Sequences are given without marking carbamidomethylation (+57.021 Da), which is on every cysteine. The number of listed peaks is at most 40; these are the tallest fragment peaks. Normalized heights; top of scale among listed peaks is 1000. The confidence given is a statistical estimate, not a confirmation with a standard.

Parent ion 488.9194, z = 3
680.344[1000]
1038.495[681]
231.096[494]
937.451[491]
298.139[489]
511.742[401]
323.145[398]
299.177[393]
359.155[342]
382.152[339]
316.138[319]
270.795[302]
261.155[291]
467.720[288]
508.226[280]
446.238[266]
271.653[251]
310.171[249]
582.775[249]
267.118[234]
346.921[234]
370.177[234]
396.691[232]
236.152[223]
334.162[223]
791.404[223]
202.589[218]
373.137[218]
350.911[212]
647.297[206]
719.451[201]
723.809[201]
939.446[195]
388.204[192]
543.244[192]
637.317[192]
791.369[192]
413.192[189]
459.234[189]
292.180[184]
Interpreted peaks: 261.155 y2, 446.238 y4, 680.344 y6, 937.451 y8, 1038.495 y9, 791.369 y7-NH3, 310.171 b3-H2O, 323.145 HAN internal, 359.155 TEQ internal
Assignment: LVDVTEQPHANNK
P(correct): 0.90
Modified residues: none
Elemental formula: C62H101N19O22
Monoisotopic mass: 1463.7369 Da
Explained intensity: 33%
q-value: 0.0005
Protein: Small ribosomal subunit protein mS23 (RSM25, P40496)
Residues: 60-72
Taxon: Saccharomyces cerevisiae
Measured neutral mass: 1463.736 Da

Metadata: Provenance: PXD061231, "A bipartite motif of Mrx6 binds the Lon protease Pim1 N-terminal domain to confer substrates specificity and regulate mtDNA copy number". Species sampled: Saccharomyces cerevisiae. Sample details: material: mitochondria. Digested with trypsin. Measured on impact II. Fragments with a clear isotope pattern were recalculated as singly charged ions.